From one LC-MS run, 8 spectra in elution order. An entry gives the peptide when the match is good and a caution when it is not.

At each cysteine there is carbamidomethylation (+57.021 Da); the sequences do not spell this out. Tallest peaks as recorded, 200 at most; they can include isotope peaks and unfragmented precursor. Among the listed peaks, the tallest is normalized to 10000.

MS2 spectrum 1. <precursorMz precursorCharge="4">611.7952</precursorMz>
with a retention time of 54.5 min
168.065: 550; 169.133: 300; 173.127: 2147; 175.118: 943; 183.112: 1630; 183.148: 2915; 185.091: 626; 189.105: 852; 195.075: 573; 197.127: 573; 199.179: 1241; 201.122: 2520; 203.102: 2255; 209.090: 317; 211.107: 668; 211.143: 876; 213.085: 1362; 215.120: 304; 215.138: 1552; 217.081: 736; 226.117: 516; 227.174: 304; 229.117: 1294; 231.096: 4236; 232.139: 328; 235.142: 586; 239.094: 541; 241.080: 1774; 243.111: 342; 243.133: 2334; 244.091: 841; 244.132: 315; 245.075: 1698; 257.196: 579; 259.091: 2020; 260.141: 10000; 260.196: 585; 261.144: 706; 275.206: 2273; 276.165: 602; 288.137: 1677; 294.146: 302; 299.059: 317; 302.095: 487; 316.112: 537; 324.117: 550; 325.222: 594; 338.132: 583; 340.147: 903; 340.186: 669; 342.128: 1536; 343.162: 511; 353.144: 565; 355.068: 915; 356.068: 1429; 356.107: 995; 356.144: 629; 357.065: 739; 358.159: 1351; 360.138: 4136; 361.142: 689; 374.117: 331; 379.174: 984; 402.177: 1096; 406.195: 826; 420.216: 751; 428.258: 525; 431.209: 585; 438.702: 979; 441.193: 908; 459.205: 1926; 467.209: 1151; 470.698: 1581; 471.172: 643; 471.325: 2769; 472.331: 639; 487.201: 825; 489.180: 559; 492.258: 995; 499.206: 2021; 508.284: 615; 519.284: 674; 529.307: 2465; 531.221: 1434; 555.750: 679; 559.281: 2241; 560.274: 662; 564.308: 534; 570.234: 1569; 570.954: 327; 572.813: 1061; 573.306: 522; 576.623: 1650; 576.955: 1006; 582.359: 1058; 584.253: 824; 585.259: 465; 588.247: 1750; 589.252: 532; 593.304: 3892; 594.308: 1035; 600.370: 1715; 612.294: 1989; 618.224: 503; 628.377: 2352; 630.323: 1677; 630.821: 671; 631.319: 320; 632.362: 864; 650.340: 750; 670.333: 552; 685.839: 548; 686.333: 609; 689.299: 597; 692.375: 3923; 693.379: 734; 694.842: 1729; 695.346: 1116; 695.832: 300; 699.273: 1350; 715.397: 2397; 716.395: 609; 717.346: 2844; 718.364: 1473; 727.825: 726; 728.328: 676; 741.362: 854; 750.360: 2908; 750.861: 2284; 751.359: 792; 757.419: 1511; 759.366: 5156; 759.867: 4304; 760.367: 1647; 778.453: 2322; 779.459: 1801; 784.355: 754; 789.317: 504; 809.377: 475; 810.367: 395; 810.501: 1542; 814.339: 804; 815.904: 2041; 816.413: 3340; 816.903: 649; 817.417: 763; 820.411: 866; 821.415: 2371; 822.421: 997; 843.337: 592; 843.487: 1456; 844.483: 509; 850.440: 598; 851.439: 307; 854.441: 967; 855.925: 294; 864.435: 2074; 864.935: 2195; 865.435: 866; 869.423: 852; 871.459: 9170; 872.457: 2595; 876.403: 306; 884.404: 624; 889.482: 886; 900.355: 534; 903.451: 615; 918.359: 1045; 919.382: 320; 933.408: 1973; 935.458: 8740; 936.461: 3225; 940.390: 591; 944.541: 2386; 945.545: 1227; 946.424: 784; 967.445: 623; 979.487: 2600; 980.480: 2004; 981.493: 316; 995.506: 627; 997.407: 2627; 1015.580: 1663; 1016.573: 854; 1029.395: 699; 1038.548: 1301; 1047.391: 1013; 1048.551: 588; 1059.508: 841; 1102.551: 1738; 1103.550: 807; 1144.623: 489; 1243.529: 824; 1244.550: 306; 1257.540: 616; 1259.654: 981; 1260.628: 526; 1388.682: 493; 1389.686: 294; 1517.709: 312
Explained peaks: none
Peptide matches: not identified

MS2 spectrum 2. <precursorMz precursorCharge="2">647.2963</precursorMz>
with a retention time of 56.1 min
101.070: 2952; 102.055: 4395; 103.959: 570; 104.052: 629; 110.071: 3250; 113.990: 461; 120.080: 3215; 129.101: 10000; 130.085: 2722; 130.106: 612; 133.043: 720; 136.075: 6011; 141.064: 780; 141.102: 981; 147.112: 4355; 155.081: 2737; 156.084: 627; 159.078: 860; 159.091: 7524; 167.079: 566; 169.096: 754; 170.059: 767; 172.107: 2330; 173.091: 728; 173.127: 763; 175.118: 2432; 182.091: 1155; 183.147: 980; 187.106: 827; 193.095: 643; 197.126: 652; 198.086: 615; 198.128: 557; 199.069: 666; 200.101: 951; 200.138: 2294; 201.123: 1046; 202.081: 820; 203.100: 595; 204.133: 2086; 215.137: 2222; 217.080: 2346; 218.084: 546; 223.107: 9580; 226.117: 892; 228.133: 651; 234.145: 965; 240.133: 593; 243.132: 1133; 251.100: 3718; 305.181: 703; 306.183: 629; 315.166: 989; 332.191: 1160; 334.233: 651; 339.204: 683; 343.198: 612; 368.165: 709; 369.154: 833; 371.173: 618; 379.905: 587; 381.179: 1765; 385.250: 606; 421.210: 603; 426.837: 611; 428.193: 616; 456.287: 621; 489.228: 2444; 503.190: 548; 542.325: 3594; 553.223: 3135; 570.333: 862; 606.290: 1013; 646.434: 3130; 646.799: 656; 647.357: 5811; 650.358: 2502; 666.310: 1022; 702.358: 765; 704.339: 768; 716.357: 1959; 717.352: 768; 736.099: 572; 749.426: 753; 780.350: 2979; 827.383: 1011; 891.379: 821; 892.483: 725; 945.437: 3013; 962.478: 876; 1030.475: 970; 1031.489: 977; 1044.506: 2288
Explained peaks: [(147.112, "y1"), (234.145, "y2"), (381.179, "y3"), (553.223, "y5"), (666.310, "y6"), (780.350, "y7"), (200.101, "b2"), (129.101, "y1-H2O"), (130.085, "y1-NH3"), (489.228, "y5-CH4SO"), (716.357, "y7-CH4SO"), (891.379, "y8-NH3"), (182.091, "b2-H2O"), (368.165, "b3-H2O"), (369.154, "b3-NH3"), (101.070, "a1"), (172.107, "a2"), (104.052, "imm M"), (159.091, "imm W"), (130.106, "y1-H2O M+1")]
Peptide matches: {"QAWQNLGDM[+15.9949]SK": "high"}

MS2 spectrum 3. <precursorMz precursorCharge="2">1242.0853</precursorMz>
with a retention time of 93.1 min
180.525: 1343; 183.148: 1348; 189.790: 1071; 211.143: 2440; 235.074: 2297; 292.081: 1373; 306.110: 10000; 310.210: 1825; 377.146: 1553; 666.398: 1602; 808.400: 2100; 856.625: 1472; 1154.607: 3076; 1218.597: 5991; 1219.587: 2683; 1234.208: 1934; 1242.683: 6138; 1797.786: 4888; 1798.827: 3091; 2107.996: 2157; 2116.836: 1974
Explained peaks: none
Peptide matches: no peptide assigned

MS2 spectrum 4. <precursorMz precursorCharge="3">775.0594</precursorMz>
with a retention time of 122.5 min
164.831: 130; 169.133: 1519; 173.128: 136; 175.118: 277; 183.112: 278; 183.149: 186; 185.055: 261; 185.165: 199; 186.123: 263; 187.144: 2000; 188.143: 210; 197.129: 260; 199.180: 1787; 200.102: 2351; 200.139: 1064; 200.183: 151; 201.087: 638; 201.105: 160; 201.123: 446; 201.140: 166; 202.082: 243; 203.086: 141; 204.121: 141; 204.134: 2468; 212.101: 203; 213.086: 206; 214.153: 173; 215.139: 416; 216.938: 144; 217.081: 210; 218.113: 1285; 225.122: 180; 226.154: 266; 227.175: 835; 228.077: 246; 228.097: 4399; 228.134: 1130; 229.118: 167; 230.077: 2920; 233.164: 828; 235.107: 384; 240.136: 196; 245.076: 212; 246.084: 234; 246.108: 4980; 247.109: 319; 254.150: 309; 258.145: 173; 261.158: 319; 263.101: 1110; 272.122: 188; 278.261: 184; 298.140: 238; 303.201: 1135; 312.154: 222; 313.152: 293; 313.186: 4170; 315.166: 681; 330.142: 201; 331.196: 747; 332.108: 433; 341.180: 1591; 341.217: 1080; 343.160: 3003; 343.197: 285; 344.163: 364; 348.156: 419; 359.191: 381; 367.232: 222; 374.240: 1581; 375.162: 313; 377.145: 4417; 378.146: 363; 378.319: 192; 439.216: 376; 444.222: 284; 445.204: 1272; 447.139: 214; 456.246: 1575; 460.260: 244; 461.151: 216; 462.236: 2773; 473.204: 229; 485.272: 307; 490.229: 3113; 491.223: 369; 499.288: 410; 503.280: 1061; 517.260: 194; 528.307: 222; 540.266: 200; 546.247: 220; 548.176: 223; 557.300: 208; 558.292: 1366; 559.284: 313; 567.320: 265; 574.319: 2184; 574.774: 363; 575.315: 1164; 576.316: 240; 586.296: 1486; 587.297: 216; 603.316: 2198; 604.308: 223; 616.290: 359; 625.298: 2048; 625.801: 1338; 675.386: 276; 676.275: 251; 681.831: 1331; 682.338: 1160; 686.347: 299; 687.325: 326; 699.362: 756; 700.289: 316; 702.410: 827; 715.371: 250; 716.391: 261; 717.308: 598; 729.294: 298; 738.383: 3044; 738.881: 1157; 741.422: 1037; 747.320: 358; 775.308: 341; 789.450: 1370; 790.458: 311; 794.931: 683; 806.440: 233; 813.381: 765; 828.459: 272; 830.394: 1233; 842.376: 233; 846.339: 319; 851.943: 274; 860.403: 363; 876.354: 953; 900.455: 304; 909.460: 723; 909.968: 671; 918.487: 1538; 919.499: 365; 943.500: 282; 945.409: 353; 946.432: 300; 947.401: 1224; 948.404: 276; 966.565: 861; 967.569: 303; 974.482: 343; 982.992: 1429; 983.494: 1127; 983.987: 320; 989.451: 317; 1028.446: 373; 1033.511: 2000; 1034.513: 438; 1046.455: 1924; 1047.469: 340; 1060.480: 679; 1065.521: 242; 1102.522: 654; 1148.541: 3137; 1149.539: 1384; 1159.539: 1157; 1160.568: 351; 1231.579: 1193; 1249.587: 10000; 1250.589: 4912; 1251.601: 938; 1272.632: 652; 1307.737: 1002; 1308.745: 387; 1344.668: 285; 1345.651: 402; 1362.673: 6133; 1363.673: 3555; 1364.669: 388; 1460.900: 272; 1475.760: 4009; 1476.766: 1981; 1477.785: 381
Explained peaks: none
Peptide matches: unidentified

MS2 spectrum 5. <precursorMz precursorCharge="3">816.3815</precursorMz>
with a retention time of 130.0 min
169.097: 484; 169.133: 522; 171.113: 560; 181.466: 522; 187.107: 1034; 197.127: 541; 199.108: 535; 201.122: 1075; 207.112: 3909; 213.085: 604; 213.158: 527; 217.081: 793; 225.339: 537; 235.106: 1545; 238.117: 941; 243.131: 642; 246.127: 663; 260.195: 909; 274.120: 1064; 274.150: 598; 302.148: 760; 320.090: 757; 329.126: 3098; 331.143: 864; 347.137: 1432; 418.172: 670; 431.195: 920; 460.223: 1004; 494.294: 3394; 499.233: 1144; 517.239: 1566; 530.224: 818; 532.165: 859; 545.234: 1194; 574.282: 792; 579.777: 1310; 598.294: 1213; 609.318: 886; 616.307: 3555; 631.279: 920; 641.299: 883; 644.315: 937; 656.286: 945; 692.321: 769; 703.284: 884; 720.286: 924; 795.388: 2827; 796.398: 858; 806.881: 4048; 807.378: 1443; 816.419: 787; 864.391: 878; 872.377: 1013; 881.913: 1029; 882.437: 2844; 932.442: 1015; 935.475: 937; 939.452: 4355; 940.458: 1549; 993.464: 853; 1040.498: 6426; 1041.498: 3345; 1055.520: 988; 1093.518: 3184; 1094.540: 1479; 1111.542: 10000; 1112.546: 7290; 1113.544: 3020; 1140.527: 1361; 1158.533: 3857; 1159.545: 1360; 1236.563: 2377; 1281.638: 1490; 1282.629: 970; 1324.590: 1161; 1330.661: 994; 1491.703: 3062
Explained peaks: none
Peptide matches: unassigned

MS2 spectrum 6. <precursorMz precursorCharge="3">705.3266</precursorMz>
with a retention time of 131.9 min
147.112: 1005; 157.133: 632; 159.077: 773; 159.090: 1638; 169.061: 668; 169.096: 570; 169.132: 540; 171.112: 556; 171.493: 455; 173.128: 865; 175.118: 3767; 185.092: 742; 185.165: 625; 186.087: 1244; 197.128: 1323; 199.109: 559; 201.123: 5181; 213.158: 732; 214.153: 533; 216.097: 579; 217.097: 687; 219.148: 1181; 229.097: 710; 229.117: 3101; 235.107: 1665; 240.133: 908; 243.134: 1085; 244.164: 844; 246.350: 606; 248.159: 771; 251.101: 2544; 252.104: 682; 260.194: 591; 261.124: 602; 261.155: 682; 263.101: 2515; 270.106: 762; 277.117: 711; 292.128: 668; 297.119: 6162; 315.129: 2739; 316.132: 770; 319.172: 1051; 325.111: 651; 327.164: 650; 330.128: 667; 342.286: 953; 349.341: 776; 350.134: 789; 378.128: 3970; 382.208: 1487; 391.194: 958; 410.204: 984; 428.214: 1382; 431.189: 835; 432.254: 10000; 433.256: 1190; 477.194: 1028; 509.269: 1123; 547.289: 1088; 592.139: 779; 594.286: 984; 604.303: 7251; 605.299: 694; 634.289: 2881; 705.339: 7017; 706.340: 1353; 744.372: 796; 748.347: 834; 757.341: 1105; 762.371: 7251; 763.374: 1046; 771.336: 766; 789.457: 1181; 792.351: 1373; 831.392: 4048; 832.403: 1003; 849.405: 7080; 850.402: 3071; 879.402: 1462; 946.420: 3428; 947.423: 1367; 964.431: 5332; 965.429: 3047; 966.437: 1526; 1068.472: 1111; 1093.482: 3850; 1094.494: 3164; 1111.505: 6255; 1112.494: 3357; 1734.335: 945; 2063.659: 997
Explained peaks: none
Peptide matches: no reliable match

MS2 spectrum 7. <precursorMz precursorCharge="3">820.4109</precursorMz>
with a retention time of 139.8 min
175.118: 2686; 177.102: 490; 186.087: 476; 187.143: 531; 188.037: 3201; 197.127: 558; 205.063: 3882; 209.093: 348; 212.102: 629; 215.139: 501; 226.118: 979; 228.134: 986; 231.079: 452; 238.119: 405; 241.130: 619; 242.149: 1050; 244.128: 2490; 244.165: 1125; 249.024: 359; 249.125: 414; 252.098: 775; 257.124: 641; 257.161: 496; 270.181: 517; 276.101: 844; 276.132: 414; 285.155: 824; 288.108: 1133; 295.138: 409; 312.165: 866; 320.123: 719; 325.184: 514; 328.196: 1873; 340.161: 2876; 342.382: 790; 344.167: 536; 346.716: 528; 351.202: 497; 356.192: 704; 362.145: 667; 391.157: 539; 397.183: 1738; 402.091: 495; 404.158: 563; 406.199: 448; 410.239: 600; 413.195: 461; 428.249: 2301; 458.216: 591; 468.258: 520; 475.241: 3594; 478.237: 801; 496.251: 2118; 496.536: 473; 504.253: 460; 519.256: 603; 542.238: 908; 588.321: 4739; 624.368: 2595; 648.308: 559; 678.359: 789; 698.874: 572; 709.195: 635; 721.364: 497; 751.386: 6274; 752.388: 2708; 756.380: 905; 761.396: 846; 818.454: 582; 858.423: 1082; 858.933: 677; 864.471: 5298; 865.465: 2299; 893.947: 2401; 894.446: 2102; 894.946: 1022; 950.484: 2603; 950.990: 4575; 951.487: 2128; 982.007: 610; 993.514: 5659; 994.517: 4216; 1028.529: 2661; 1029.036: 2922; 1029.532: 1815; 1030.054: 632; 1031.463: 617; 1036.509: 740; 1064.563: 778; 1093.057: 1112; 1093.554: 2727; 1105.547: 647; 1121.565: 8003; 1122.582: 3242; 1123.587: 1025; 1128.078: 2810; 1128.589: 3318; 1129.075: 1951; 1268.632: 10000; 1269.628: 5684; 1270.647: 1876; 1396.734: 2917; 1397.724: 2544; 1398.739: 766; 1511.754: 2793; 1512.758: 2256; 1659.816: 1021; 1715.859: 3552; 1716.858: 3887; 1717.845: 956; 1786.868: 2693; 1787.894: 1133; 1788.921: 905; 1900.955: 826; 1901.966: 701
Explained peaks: none
Peptide matches: unidentified

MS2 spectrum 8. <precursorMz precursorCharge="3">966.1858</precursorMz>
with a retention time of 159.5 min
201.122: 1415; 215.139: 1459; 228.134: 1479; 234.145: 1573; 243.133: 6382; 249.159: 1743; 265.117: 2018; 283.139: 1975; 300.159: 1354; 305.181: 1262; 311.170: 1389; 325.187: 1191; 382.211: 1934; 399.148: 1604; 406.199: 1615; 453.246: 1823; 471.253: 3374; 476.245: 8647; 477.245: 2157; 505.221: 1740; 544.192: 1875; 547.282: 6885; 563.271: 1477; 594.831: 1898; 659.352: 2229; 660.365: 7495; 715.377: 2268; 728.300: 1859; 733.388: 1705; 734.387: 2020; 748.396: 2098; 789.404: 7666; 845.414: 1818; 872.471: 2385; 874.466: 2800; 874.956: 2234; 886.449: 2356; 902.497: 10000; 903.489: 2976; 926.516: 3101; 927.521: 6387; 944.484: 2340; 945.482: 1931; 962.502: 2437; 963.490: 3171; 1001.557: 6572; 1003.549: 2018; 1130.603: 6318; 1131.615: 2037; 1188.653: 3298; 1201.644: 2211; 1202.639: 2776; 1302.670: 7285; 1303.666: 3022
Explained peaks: none
Peptide matches: no reliable match

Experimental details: Sample species: Mytilus edulis. Recorded for this sample: material: digestive gland mitochondria; extract: phosphoprotein enrichment; treatment: normoxic control. Proteins were subjected to digestion with trypsin. Source instrument: Q Exactive.